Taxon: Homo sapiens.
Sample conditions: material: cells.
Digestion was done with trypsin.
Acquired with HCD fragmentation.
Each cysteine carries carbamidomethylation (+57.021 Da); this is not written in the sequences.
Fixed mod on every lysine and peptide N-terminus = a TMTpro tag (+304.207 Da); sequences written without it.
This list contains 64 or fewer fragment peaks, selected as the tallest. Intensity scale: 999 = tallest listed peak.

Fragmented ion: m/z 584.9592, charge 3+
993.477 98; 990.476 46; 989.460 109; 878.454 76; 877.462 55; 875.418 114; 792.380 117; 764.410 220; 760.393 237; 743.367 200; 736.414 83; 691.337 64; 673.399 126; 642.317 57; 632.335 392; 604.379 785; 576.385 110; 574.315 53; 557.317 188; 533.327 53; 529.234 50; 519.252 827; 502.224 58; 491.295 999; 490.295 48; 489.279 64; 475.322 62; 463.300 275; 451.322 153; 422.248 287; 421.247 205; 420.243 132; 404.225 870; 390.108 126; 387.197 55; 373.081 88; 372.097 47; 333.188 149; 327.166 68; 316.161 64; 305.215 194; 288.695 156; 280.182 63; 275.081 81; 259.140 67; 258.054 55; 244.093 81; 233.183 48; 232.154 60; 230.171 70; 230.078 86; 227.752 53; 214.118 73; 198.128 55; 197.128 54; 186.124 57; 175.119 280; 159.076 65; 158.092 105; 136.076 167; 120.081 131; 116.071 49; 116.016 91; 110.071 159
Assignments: {"175.119": "y(1)", "333.188": "y(3)", "404.225": "y(4)", "519.252": "y(5)", "632.335": "y(6)", "760.393": "y(7)", "875.418": "y(8)", "989.460": "y(9)", "491.295": "b(1)", "604.379": "b(2)", "764.410": "b(3)", "878.454": "b(4)", "993.477": "b(5)", "158.092": "y(1)-17", "259.140": "y(2)-17", "316.161": "y(3)-17", "387.197": "y(4)-17", "502.224": "y(5)-17", "743.367": "y(7)-17", "463.300": "a(1)", "576.385": "a(2)", "736.414": "a(3)", "159.076": "int. GT", "230.078": "int. ND", "244.093": "int. DQ", "275.081": "int. CN", "390.108": "int. CND", "305.215": "intact tag"}
Putative peptide: WLCNDQIDAGTR, 99%
Monoisotopic mass: 1751.8586 Da
Error: -1.6 ppm
Matched intensity: 67%
Bonds covered: 10 of 11
Protein: Protein unc-45 homolog A (UNC45A, Q9H3U1)
Position in protein: 533-544
Species: Homo sapiens
Precursor neutral mass: 1751.856 Da
Stretches of unproven order: G10-T11